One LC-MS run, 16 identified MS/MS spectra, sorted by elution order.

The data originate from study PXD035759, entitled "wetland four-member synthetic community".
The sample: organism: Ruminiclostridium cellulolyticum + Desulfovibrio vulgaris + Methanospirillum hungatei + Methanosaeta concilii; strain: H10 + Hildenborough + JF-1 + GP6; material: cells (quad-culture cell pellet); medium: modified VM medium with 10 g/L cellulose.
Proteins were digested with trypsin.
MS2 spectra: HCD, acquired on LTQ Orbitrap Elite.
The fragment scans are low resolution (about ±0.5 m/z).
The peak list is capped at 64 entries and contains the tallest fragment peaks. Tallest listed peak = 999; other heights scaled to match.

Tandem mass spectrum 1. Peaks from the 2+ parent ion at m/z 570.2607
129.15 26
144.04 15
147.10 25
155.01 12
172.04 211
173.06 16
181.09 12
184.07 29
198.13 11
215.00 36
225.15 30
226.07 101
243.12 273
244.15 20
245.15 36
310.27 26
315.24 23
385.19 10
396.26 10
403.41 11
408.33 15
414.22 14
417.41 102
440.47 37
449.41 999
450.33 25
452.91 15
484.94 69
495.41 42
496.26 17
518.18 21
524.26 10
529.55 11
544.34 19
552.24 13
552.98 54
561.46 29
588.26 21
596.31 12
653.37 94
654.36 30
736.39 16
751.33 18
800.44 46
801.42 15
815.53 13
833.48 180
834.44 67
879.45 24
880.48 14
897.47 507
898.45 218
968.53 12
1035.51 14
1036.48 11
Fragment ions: y1 +K (147.10) | y2 +Y (310.27) | y4 +GQ (495.41) | y6 +GT (653.37) | y7 +M[Oxidation] (800.44) | y8 +P (897.47) | y8++ (449.41) | y9++ +A (484.94) | b2 +NG (172.04) | b3 +A (243.12) | y1-H2O (129.15) | y8-H2O (879.45) | b3-H2O (225.15) | b3-NH3 (226.07) | parent-H2O++ (561.46) | y4 isotope (496.26) | y6 isotope (654.36) | y7 isotope (801.42) | y8 isotope (898.45)
Leading candidate: NGAPM[Oxidation]GTGQYK 99%
Residues the ladder does not order: N1-G2, G6-T7, G8-Q9

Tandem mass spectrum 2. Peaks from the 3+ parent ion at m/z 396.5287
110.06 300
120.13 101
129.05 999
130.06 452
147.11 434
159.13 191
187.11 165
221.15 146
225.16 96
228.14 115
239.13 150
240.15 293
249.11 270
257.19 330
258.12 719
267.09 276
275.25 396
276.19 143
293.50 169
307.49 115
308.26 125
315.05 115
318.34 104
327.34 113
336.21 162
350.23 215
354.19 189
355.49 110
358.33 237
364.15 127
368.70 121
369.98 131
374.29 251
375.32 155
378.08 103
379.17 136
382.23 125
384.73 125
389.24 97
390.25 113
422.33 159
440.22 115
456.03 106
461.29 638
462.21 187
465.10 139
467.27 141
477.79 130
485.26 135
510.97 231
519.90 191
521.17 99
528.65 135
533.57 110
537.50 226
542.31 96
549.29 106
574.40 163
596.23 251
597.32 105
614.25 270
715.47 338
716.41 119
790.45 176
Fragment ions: y1 +K (147.11) | y2 +Q (275.25) | y3 +V (374.29) | y4 +S (461.29) | y5 +L (574.40) | y7 +SE (790.45) | b4 (485.26) | b5 +E (614.25) | b6++ +L (364.15) | b9++ +SVQ (521.17) | y1-H2O (129.05) | y2-H2O (257.19) | y2-NH3 (258.12) | b5-H2O (596.23) | imm H (110.06) | y4 isotope (462.21) | b5-H2O isotope (597.32)
Leading candidate: MEHSELSVQK 99%
Residues the ladder does not order: M1-H3

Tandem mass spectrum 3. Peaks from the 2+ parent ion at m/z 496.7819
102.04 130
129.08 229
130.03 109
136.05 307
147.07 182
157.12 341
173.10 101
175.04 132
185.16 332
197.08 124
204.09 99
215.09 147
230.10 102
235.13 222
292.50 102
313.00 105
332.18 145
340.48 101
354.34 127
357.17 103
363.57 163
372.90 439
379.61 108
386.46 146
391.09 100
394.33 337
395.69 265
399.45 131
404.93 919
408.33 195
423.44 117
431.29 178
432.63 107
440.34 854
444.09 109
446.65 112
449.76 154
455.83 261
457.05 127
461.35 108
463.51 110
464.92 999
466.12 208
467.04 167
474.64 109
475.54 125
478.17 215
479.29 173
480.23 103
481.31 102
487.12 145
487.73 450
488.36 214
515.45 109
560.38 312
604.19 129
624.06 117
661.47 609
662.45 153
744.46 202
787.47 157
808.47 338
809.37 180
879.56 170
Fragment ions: y1 +K (147.07) | y5 (560.38) | y6 +T (661.47) | y7 +M[Oxidation] (808.47) | y7++ (404.93) | y8 +A (879.56) | y8++ (440.34) | b2 +LA (185.16) | b3 +M[Oxidation] (332.18) | y1-H2O (129.08) | a2 (157.12) | parent-H2O++ (487.73) | y6 isotope (662.45) | y7 isotope (809.37)
Leading candidate: LAM[Oxidation]TGSIRK 98%
Residues the ladder does not order: G5-R8

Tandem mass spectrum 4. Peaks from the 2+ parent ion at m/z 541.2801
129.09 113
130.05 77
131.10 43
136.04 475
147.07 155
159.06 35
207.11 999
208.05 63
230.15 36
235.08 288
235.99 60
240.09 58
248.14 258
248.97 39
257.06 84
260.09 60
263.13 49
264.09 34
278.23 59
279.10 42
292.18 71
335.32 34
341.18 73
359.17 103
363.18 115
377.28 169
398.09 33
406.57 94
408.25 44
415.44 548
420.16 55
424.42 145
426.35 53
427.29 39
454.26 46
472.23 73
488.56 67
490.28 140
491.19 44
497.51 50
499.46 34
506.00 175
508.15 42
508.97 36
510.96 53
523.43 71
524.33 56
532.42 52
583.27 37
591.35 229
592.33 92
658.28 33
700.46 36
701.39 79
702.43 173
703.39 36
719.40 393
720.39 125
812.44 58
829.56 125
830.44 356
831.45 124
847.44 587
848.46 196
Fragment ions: y1 +K (147.07) | y2 +T (248.14) | y3 +E (377.28) | y4 +L (490.28) | y5 +T (591.35) | y6 +Q (719.40) | y7 +Q (847.44) | y7++ (424.42) | y8++ +Y (506.00) | b2 +AY (235.08) | b3 +Q (363.18) | b4 +Q (491.19) | y1-H2O (129.09) | y2-H2O (230.15) | y3-H2O (359.17) | y4-H2O (472.23) | y6-H2O (701.39) | y6-NH3 (702.43) | y7-NH3 (830.44) | y7-H2O++ (415.44) | a2 (207.11) | imm Y (136.04) | y6-NH3 isotope (703.39) | y6 isotope (720.39) | y7-NH3 isotope (831.45) | y7 isotope (848.46)
Leading candidate: AYQQTLETK 99%
Residues the ladder does not order: none

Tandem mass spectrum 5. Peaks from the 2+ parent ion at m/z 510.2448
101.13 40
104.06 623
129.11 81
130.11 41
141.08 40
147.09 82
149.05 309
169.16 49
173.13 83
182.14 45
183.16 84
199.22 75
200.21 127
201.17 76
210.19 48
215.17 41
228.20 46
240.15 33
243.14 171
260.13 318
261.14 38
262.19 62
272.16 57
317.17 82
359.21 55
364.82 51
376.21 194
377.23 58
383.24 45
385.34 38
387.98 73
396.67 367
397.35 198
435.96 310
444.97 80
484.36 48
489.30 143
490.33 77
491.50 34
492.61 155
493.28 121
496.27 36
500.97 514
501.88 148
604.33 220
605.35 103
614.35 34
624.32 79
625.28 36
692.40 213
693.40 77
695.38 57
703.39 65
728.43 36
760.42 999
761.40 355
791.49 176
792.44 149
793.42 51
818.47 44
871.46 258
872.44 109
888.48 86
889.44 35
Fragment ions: y1 +K (147.09) | y2 +D (262.19) | y3 +N (376.21) | y4 +I (489.30) | y5 +D (604.33) | y6 +V (703.39) | y7 +G (760.42) | y8 +Q (888.48) | y8++ (444.97) | b2 +MQ (260.13) | b3 +G (317.17) | y1-H2O (129.11) | y3-NH3 (359.21) | y8-NH3 (871.46) | y8-H2O++ (435.96) | b2-NH3 (243.14) | parent-H2O++ (500.97) | y3 isotope (377.23) | y5 isotope (605.35) | y7 isotope (761.40) | y8-NH3 isotope (872.44) | y8 isotope (889.44)
Leading candidate: MQGVDINDK 99%
Residues the ladder does not order: none

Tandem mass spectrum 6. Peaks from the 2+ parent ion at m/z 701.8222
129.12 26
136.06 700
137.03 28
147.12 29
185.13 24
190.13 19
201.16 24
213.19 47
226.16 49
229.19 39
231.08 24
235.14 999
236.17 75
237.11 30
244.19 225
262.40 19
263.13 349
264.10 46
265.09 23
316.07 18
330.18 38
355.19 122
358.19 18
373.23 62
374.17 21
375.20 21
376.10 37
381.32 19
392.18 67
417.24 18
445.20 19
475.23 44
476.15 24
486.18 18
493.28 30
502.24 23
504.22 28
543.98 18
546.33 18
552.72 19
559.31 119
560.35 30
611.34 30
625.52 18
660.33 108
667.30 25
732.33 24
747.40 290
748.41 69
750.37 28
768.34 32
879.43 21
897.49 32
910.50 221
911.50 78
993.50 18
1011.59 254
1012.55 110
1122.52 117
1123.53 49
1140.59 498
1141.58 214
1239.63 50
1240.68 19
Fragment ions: y1 +K (147.12) | y2 +P (244.19) | y3 +E (373.23) | y4 +E (502.24) | y5 +G (559.31) | y6 +T (660.33) | y7 +S (747.40) | y8 +Y (910.50) | y9 +T (1011.59) | y10 +E (1140.59) | y11 +V (1239.63) | b2 +YV (263.13) | b3 +E (392.18) | b4 +T (493.28) | y1-H2O (129.12) | y2-H2O (226.16) | y3-H2O (355.19) | y9-H2O (993.50) | y10-H2O (1122.52) | y11-H2O++ (611.34) | b4-H2O (475.23) | a2 (235.14) | y5 isotope (560.35) | y7 isotope (748.41) | y8 isotope (911.50) | y9 isotope (1012.55) | y10 isotope (1141.58) | y11 isotope (1240.68)
Leading candidate: YVETYSTGEEPK 99%
Residues the ladder does not order: none

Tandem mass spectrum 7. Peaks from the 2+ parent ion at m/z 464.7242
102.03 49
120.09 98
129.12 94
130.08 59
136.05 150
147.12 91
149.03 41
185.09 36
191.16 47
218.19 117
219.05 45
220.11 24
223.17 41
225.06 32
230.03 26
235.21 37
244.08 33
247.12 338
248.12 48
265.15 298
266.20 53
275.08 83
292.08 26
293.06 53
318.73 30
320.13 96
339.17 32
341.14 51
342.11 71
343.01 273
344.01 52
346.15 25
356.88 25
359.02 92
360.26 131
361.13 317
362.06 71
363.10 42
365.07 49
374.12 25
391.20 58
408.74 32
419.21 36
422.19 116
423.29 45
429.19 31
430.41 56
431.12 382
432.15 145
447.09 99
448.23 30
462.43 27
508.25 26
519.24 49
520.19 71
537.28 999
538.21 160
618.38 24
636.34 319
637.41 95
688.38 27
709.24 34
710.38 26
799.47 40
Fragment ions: y1 +K (147.12) | y2 +A (218.19) | y4 +GF (422.19) | y5 +D (537.28) | y6 +V (636.34) | y7 +Y (799.47) | b2 +EY (293.06) | y1-H2O (129.12) | y5-H2O (519.24) | y6-H2O (618.38) | b2-H2O (275.08) | b3-H2O (374.12) | a1 (102.03) | a2 (265.15) | imm F (120.09) | imm Y (136.05) | y4 isotope (423.29) | y5 isotope (538.21) | y6 isotope (637.41)
Leading candidate: EYVDGFAK 99%
Residues the ladder does not order: G5-F6

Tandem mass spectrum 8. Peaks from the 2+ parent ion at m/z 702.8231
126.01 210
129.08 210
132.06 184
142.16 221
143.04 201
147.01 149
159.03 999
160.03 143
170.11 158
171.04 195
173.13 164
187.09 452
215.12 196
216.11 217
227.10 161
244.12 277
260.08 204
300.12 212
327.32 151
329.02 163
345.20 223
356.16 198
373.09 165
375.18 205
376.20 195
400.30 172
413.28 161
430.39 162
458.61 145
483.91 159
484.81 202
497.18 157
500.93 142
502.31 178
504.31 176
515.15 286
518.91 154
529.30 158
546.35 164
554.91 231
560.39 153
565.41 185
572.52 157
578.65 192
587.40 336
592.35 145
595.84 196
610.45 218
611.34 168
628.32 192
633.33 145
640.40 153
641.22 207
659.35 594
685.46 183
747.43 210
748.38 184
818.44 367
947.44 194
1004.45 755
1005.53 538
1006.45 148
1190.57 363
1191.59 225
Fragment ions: y3 +NNK (375.18) | y4 +E (504.31) | y5 +E (633.33) | y6 +N (747.43) | y7 +A (818.44) | y8 +E (947.44) | y9 +G (1004.45) | y10 +W (1190.57) | y10++ (595.84) | b2 +IT (215.12) | b5 +WGE (587.40) | y1-H2O (129.08) | b6-H2O (640.40) | a2 (187.09) | a4 (430.39) | imm W (159.03) | y9 isotope (1005.53) | y10 isotope (1191.59)
Leading candidate: ITWGEANEENNK 99%
Residues the ladder does not order: I1-T2, N10-K12

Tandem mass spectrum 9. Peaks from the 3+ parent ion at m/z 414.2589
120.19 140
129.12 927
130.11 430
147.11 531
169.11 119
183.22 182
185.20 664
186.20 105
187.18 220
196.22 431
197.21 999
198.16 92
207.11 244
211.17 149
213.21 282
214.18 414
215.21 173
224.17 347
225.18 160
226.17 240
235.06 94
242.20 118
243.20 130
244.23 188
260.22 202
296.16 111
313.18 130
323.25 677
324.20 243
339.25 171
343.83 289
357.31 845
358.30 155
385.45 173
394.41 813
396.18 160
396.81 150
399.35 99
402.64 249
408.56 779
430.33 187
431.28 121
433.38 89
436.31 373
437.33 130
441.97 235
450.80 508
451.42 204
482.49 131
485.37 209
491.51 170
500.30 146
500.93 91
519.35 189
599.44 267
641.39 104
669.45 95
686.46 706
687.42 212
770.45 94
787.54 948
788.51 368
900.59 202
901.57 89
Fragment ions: y1 +K (147.11) | y2 +L (260.22) | y3 +P (357.31) | y4 +K (485.37) | y5 +N (599.44) | y6 +S (686.46) | y6++ (343.83) | y7 +T (787.54) | y7++ (394.41) | y8 +L (900.59) | y8++ (450.80) | y9++ +V (500.30) | b2 +QI (242.20) | y1-H2O (129.12) | y3-H2O (339.25) | y6-NH3 (669.45) | y7-NH3 (770.45) | b2-H2O (224.17) | b3-H2O (323.25) | b4-H2O (436.31) | b9-H2O++ (482.49) | a2 (214.18) | y2-NH3 or y4++ (243.20) | b9++ or y9-H2O++ (491.51) | parent-H2O+++ (408.56) | y3 isotope (358.30) | y6 isotope (687.42) | y7 isotope (788.51) | y8 isotope (901.57)
Leading candidate: QIVLTSNKPLK 99%
Residues the ladder does not order: Q1-I2

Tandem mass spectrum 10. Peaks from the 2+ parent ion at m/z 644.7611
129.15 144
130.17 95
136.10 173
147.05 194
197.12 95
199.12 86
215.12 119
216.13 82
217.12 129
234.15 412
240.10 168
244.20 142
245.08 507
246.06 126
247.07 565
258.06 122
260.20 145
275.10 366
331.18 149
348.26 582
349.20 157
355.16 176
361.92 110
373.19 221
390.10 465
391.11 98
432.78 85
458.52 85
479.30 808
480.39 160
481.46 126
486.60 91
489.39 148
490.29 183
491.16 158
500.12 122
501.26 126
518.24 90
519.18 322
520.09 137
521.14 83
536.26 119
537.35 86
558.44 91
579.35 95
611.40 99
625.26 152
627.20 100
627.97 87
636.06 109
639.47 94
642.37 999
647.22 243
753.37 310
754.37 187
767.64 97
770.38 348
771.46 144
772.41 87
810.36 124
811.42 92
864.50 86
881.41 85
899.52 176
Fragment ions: y1 +K (147.05) | y2 +S (234.15) | y3 +N (348.26) | y4 +M (479.30) | y5 +Y (642.37) | y6 +Q (770.38) | y7 +E (899.52) | b2 +[Gln->pyro-Glu]-QY (275.10) | b3 +D (390.10) | b4 +E (519.18) | b5 +Q (647.22) | b6 +Y (810.36) | y1-H2O (129.15) | y2-NH3 (217.12) | y3-NH3 (331.18) | y5-NH3 (625.26) | y6-NH3 (753.37) | y7-H2O (881.41) | b2-NH3 (258.06) | b3-NH3 (373.19) | b4-H2O (501.26) | a2 (247.07) | parent-H2O++ (636.06) | imm Y (136.10) | b3 isotope (391.11) | y4 isotope (480.39) | b4 isotope (520.09) | y6-NH3 isotope (754.37) | y6 isotope (771.46)
Leading candidate: [Gln->pyro-Glu]-QYDEQYMNSK 99%
Residues the ladder does not order: Q1-Y2

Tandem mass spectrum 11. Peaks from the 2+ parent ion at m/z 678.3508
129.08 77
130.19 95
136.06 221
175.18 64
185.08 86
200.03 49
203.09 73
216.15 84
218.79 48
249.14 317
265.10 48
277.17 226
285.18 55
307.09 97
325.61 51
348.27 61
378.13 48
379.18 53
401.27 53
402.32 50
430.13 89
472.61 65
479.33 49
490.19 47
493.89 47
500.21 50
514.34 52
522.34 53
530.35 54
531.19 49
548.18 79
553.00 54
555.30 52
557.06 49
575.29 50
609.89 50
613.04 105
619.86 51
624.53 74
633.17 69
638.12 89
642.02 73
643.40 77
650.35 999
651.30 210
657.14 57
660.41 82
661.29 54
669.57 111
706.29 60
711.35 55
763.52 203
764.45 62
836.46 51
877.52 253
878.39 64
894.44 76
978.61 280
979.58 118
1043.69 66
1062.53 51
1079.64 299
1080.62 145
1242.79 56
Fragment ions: y1 +R (175.18) | y5 (650.35) | y6 +I (763.52) | y7 +N (877.52) | y8 +T (978.61) | y9 +T (1079.64) | y10 +Y (1242.79) | b2 +IY (277.17) | b3 +T (378.13) | b4 +T (479.33) | y9-NH3 (1062.53) | y10-H2O++ (613.04) | b5-H2O (575.29) | a2 (249.14) | parent-H2O++ (669.57) | imm Y (136.06) | y5 isotope (651.30) | y6 isotope (764.45) | y7 isotope (878.39) | y8 isotope (979.58) | y9 isotope (1080.62)
Leading candidate: IYTTNIPTNYR 99%
Residues the ladder does not order: P7-Y10

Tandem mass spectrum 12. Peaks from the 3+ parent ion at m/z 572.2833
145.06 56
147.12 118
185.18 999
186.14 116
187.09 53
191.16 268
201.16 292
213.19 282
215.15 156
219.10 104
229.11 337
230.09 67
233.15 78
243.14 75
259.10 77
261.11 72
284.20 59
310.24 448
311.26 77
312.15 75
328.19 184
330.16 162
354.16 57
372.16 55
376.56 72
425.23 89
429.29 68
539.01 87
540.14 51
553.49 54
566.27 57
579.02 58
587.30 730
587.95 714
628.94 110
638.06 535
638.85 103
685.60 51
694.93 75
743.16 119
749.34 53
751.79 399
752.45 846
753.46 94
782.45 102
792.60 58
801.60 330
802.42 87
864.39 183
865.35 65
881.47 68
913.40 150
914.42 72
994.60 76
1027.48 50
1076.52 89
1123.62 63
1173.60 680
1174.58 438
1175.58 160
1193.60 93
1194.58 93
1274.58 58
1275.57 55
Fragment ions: y1 +K (147.12) | y2 +Y (310.24) | y3 +D (425.23) | y6 +NKD (782.45) | y7 +M (913.40) | y8 +Y (1076.52) | y8++ (539.01) | y9 +P (1173.60) | y9++ (587.30) | y10 +T (1274.58) | y10++ (638.06) | y12++ +DL (751.79) | y13++ +V (801.60) | b2 +IV (213.19) | b3 +D (328.19) | y10-H2O++ (628.94) | a2 (185.18) | parent-H2O+++ (566.27) | y7 isotope (914.42) | y9 isotope (1174.58) | y10 isotope (1275.57)
Leading candidate: IVDLTPYMNKDDYK 99%
Residues the ladder does not order: N9-D11

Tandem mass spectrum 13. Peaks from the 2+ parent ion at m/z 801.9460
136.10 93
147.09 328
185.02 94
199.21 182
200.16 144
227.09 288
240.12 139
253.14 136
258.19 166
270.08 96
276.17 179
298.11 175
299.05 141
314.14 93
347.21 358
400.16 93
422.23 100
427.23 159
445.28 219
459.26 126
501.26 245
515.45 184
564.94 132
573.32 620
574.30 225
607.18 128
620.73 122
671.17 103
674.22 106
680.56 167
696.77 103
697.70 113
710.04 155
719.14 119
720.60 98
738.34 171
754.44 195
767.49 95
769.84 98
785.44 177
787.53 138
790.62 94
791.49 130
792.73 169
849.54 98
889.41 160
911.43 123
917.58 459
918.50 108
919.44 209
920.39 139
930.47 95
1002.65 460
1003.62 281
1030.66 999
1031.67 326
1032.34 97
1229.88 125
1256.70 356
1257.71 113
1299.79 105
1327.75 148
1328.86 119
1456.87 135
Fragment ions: y1 +K (147.09) | y2 +E (276.17) | y3 +A (347.21) | y5 +PE (573.32) | y7 +YL (849.54) | b2 +IR (270.08) | b7 (754.44) | b8 +Y (917.58) | b9 +L (1030.66) | b11 +PE (1256.70) | b12 +A (1327.75) | b13 +E (1456.87) | y2-H2O (258.19) | y8-NH3 (889.41) | b2-NH3 (253.14) | a12 (1299.79) | y4-NH3 or b8++ (459.26) | imm Y (136.10) | y5 isotope (574.30) | b8 isotope (918.50) | b9 isotope (1031.67) | b11 isotope (1257.71) | b12 isotope (1328.86)
Leading candidate: IRLNSIGYLPEAEK 99%
Residues the ladder does not order: I1-R2, L3-G7, P10-E11

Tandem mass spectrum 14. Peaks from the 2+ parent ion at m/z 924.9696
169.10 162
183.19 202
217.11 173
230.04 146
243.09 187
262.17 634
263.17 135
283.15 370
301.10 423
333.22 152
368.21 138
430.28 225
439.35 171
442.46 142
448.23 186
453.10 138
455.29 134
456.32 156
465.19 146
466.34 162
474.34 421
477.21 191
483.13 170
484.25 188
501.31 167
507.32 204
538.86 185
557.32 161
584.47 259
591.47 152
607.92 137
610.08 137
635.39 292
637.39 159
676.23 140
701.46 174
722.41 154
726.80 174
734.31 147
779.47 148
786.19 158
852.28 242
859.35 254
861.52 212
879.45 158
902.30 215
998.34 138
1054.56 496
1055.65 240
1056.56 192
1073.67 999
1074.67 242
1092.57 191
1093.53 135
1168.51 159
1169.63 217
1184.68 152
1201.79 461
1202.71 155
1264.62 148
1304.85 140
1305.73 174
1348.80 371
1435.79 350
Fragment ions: y5 (477.21) | y7 +SA (635.39) | y9++ +LE (439.35) | y11 +PV (1073.67) | y13 +GA (1201.79) | y14 +F (1348.80) | y15 +S (1435.79) | b3 +EGN (301.10) | b5 +LS (501.31) | y13-NH3 (1184.68) | b2-H2O (169.10) | b3-H2O (283.15) | b5-NH3 (484.25) | y11 isotope (1074.67) | y13 isotope (1202.71)
Leading candidate: EGNLSFGAPVLESASVSGK 90%
Residues the ladder does not order: E1-N3, G7-A8, P9-V10, L11-E12, S13-A14, S15-K19

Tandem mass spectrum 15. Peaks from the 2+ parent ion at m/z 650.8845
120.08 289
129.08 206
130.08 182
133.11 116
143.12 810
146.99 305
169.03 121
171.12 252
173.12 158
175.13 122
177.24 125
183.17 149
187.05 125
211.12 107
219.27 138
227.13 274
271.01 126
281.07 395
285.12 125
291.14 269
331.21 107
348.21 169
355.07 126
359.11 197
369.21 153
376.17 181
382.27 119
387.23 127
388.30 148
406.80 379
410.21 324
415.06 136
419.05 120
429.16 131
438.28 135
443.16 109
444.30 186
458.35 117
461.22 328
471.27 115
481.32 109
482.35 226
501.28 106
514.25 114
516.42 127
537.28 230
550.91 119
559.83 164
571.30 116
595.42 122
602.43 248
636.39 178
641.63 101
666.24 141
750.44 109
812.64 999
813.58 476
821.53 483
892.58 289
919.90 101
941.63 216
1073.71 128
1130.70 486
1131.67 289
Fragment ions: y1 +K (146.99) | y3 +LA (331.21) | y4 +L (444.30) | y6 +SA (602.43) | y8 +PL (812.64) | y8++ (406.80) | y11 +GGF (1073.71) | y12 +G (1130.70) | b2 +GI (171.12) | b4 +GG (285.12) | y1-H2O (129.08) | y9-H2O (941.63) | b6-H2O (471.27) | a2 (143.12) | a6 (461.22) | imm F (120.08) | y8 isotope (813.58) | y12 isotope (1131.67)
Leading candidate: GIGGGFPLSALLAK 99%
Residues the ladder does not order: G1-I2, G5-F6, P7-L8, S9-A10, L12-A13

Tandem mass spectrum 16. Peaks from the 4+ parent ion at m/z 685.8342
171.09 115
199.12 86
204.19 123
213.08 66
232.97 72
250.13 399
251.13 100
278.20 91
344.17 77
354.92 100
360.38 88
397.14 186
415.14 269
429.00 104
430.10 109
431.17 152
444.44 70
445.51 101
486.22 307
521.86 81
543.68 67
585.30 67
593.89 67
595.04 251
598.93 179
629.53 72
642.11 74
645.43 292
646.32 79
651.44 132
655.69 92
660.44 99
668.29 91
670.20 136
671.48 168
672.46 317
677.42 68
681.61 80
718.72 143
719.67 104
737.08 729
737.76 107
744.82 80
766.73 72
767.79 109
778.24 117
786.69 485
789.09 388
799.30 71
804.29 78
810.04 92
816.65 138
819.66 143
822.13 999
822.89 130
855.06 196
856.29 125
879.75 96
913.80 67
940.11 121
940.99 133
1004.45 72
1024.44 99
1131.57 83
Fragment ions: y2 +GK (204.19) | y10 (1131.57) | y11++ +G (595.04) | y13++ +FT (718.72) | y15++ +SN (819.66) | y16++ +A (855.06) | y18++ +GI (940.11) | y23+++ (822.13) | b2 +NY (278.20) | a2 (250.13) | y6 or y12++ (645.43) | y22+++ or b21+++ (789.09) | parent-H2O++++ (681.61)
Leading candidate: NYVDEIKGIASNFTGQDQDIRGDGK 99%
Residues the ladder does not order: N1-Y2, V3-K7, G8-I9, S11-N12, F13-T14, Q16-D23, G24-K25